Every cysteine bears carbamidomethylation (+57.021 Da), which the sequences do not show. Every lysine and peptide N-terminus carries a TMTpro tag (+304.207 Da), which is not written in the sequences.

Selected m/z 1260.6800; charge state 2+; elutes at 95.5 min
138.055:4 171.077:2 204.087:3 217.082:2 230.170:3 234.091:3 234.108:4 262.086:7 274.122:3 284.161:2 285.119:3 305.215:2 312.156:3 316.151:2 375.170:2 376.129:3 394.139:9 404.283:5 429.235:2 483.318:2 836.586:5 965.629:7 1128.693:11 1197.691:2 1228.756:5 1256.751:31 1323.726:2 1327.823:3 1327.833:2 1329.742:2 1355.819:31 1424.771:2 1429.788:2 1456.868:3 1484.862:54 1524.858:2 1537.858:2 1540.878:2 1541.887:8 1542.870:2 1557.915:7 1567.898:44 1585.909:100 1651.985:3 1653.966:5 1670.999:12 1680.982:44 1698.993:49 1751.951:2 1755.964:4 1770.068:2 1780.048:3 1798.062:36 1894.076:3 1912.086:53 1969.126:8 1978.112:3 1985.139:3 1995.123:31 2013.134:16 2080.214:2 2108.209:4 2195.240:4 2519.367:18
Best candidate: VKEYQVETIVDTLCTN
Confidence: 99%
Runners-up: nothing close
Modifications: only the fixed ones | Elemental formula: C98[13C]14H184N22[15N]4O36S | Precursor error: +0.6 ppm | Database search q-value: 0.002 | Source protein: Cullin-associated NEDD8-dissociated protein 1 (Cand1, P97536) | Position in protein: 79-94 | Measured neutral mass: 2519.345 Da | Stretches of unproven order: D11-L13, T15-N16
Ion assignments: 217.082 y2-17, 234.091 internal-CT-28, 234.108 y2, 262.086 internal-CT, 274.122 internal-LC, 305.215 cleaved tag, 316.151 internal-VDT, 375.170 internal-TLC, 376.129 y3-18, 394.139 y3, 404.283 b1, 429.235 internal-TIVD, 836.586 b2, 965.629 b3, 1128.693 b4, 1228.756 a5, 1256.751 b5, 1327.823 a6, 1355.819 b6, 1456.868 a7, 1484.862 b7, 1557.915 a8, 1567.898 b8-18, 1585.909 b8, 1670.999 a9, 1680.982 b9-18, 1698.993 b9, 1770.068 a10, 1780.048 b10-18, 1798.062 b10

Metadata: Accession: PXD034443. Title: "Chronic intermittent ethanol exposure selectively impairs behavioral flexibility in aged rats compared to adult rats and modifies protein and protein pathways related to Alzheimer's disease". The biological material was derived from Rattus norvegicus. Sample details: material: hippocampus; time: young adult (8 weeks old at start); tmt mix: ethanol gavage and water gavage rats; fraction: 2. Cleaved with trypsin. For these measurements the instrument was Q Exactive HF.